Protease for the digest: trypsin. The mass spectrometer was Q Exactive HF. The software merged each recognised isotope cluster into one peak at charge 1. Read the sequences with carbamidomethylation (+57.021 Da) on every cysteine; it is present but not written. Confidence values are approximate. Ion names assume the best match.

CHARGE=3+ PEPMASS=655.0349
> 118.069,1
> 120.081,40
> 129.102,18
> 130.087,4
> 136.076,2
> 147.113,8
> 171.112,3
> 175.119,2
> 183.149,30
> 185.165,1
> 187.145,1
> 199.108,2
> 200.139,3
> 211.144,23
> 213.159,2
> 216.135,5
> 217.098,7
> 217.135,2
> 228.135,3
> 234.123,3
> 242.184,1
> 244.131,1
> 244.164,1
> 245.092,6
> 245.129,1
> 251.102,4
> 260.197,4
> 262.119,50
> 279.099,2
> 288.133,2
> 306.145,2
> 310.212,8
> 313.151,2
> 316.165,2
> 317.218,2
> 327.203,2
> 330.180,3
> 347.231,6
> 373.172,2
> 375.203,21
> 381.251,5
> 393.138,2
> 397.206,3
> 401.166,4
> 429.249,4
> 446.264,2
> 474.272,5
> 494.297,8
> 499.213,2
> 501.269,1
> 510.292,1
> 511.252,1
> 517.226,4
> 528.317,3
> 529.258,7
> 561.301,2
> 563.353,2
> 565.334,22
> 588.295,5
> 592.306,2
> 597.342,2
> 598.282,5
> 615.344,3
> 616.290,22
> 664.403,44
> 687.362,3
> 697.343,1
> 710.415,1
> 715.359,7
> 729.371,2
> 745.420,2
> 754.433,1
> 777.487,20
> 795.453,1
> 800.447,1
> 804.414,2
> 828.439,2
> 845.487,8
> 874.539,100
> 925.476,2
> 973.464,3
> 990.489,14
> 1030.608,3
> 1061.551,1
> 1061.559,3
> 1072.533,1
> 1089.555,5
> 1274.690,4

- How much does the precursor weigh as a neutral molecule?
  It comes to 1962.083 Da, via (m/z − 1.00728) × 3.

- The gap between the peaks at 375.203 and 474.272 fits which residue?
  The match is valine (V): gap 99.069, residue mass 99.068.

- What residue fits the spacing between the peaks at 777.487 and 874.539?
  Taking the difference yields 97.052, in agreement with proline (P), residue mass 97.053.

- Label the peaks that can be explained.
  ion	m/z
y1	147.113
y2	260.197
y3	347.231
y4	494.297
y5	565.334
y6	664.403
y7	777.487
y8	874.539
y12	1274.690
y14++	745.420
b2	262.119
b3	375.203
b4	474.272
b5	561.301
b9	990.489
b10	1089.555
y1-H2O	129.102
y1-NH3	130.087
y2-H2O	242.184
b2-NH3	245.092
b9-NH3	973.464
b10-NH3	1072.533
a2	234.123
a10	1061.559
internal-VA	171.112
internal-PL-CO	183.149
internal-IV-CO	185.165
internal-NI-CO	200.139
internal-PL	211.144
internal-IV	213.159
internal-SK	216.135
internal-NI	228.135
internal-KD	244.131
internal-AFS-H2O	288.133
internal-AFS	306.145
internal-VPL	310.212
internal-NIV	327.203
internal-KDE	373.172
internal-PLVA	381.251
internal-DEGV	401.166
internal-PLVAF	528.317
F immonium	120.081

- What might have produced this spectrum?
  FNIVSKDEGVPLVAFSLK
Chance of being right: 0.99

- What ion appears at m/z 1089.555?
  The identity of the m/z 1089.555 peak is b10: the first 10 residues (FNIVSKDEGV), charge 1+.

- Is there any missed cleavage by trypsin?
  1 in total, after K6.